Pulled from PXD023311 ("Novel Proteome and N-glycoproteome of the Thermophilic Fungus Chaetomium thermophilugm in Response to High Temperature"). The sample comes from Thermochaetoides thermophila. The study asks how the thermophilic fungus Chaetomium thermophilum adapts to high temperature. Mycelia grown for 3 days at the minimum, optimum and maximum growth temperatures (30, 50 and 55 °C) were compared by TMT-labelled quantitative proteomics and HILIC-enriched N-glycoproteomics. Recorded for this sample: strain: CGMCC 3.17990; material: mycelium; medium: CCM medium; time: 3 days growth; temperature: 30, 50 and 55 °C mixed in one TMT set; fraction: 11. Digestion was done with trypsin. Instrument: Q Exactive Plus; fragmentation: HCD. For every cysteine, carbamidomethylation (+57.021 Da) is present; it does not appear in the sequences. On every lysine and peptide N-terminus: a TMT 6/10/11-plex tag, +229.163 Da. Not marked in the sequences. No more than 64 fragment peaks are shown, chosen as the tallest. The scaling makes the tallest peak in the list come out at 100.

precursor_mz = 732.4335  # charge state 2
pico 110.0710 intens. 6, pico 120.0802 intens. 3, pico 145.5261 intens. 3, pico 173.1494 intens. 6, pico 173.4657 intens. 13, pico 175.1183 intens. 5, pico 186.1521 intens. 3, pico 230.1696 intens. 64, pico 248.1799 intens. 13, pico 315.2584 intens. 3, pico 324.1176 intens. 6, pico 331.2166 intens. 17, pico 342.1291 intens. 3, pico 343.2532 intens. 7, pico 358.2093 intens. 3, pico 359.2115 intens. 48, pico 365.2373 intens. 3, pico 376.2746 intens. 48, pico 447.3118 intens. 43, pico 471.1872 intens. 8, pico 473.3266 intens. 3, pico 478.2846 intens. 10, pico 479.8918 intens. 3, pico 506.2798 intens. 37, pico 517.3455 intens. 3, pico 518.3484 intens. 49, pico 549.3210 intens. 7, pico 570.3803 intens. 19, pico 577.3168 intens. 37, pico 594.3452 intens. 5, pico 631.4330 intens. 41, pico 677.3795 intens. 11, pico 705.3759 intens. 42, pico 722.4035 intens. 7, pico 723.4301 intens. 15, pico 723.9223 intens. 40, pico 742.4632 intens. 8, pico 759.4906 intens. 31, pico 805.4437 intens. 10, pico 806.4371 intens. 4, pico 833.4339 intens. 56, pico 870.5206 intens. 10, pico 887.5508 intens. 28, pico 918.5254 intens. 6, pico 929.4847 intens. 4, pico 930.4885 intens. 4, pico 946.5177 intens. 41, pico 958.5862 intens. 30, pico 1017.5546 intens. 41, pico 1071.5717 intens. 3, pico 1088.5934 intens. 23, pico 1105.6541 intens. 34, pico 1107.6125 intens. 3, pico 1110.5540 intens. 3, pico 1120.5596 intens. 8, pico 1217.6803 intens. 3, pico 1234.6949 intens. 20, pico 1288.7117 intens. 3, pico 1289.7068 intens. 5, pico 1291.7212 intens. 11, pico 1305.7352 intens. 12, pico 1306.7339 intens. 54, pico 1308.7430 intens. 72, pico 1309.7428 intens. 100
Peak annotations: y1 = 376.2746, y2 = 447.3118, y3 = 518.3484, y4 = 631.4330, y5 = 759.4906, y6 = 887.5508, y7 = 958.5862, y8 = 1105.6541, b1 = 359.2115, b2 = 506.2798, b3 = 577.3168, b4 = 705.3759, b5 = 833.4339, b6 = 946.5177, b7 = 1017.5546, b8 = 1088.5934, y5-NH3 = 742.4632, y6-NH3 = 870.5206, b6-NH3 = 929.4847, b8-NH3 = 1071.5717, a1 = 331.2166, a2 = 478.2846, a3 = 549.3210, a4 = 677.3795, a5 = 805.4437, a6 = 918.5254, precursor-H2O(2+) = 723.4301, precursor-NH3(2+) = 723.9223, immonium F = 120.0802, whole tag = 230.1696, b6-NH3 isotope = 930.4885
Best candidate: EFAQQLAAK
Conf.: 99%
Error: -1.7 ppm | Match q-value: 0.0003 | Source protein: Very-long-chain 3-oxoacyl-CoA reductase (CTHT_0036260, G0S7B5) | Observed mass: 1462.852 Da | Residues whose order the peaks leave open: none